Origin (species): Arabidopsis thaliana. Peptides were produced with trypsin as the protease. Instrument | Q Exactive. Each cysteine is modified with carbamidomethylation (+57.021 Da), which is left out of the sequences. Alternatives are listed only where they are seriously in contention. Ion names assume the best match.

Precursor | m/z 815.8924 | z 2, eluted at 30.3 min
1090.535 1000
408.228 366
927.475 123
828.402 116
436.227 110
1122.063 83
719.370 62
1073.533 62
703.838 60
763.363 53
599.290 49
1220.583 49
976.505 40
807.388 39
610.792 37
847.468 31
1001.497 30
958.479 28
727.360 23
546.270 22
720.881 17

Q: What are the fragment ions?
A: {"719.370": "y6", "847.468": "y7 +K", "976.505": "y8 +E", "546.270": "y9++ +D", "1220.583": "y10 +E", "610.792": "y10++", "703.838": "y11++ +W", "1073.533": "y9-H2O", "807.388": "parent-NH3++"}

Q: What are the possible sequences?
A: (pyro)-QLWEDEKNTESLR (confidence 0.99)